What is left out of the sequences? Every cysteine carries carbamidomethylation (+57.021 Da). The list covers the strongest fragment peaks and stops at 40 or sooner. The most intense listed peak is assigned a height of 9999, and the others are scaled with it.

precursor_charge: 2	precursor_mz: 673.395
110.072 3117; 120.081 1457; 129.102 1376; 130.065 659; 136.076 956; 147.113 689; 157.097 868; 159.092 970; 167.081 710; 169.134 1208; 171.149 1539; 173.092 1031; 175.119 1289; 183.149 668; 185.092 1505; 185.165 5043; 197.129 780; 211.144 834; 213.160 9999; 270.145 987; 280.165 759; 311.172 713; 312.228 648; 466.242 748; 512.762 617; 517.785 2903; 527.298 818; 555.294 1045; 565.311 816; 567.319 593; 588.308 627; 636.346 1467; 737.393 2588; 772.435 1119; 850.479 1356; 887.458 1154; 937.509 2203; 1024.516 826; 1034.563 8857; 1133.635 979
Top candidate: LVVPSLTAVYGAR, 99%
Formula: C62H104N16O17; Monoisotopic mass: 1344.7765 Da; Share of listed intensity explained: 70%; Backbone bonds with an ion: 9 of 12; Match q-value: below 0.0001; Organism: Myxococcus xanthus; Observed mass: 1344.775 Da
Assignments: 213.160 b2, 1034.563 y10, 185.165 a2, 517.785 y10^2, 737.393 y7, 937.509 y9, 185.092 PS internal, 636.346 y6, 850.479 y8, 175.119 y1, 169.134 VP-28 internal, 173.092 TA internal, 1133.635 y11, 136.076 imm. Y, 157.097 PS-28 internal, 565.311 y5, 197.129 VP internal, 466.242 y4, 167.081 PS-18 internal, 312.228 b3, 567.319 y11^2

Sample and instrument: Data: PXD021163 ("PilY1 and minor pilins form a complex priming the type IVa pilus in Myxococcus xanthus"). The sample originates from Myxococcus xanthus DK 1622. Digestion: trypsin. Data were collected on Q Exactive.